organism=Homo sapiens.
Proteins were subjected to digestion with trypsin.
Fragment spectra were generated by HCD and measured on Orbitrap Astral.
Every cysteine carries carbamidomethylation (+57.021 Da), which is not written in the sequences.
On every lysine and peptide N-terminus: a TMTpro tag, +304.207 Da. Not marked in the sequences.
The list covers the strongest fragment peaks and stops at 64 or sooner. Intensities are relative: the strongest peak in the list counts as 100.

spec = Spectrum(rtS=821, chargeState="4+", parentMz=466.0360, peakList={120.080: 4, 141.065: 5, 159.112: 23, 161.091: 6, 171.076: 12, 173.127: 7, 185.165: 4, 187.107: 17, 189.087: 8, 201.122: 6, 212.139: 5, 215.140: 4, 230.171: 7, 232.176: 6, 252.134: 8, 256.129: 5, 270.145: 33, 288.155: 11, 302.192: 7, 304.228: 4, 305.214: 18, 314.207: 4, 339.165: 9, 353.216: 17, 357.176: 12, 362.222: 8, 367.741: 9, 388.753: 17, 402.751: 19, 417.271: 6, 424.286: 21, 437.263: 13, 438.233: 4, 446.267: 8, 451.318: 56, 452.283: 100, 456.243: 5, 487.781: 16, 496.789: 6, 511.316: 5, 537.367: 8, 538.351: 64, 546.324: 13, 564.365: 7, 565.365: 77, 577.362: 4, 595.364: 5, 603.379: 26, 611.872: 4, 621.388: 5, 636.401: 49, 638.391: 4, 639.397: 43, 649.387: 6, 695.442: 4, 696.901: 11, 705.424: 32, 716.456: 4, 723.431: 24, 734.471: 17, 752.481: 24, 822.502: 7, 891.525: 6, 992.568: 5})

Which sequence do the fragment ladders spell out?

The precursor ion (m/z 466.0360, charge 4+) has a neutral mass of 1860.115 Da.

y fragments, read from the C-terminus, starting with one water and one proton (19.018):
y1 451.318: +432.300 = K(+304.21)
y2 538.351: +87.033 = S
y3 639.397: +101.046 = T
y4 752.481: +113.084 = L/I
Spacing between the final y ion and MH+: 1108.64 = unidentified residues

Stepping through the b ions from the N-terminus, beginning from a proton (1.007):
b1 452.283: +451.276 = F with the terminal +304.21
b2 565.365: +113.082 = L/I
b3 636.401: +71.036 = A
b4 723.431: +87.030 = S
b5 822.502: +99.071 = V

Across the two ladders, b 822.502 to the complement of y 752.481: 287.15 = a gap consistent with M + R, or T + W

Reading, N- to C-terminus: FLASV[287.15]LTSK (unresolved stretches are given as masses). Read L as L or I.

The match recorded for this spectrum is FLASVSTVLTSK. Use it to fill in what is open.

287.15: STV, 287.148 by calculation
Whole peptide: calculated 1860.122 Da, measured 1860.115.

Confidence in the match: secure
Fragment assignments: b1 at 452.28 | b2 at 565.37 | y2 at 538.35 | y1 at 451.32 | b3 at 636.40 | y3 at 639.40 | int VST-H2O at 270.15 | y11++ at 705.42 | y4 at 752.48 | b4 at 723.43 | int SV-CO at 159.11 | a1 at 424.29 | cleaved tag at 305.21 | int SV at 187.11 | y4-H2O at 734.47 | y11++++ at 353.22 | int ST-H2O at 171.08 | int VST at 288.16 | y4-H2O++ at 367.74 | a2 at 537.37 | int ST at 189.09 | b5 at 822.50 | int TV-CO at 173.13 | int ST-CO at 161.09 | int TV at 201.12 | y5-H2O++ at 417.27 | b6-H2O at 891.53 | y7-H2O++ at 511.32 | y3-H2O at 621.39 | b7-H2O at 992.57 | int LT at 215.14 | imm. F at 120.08 | a4 at 695.44 | int TVL at 314.21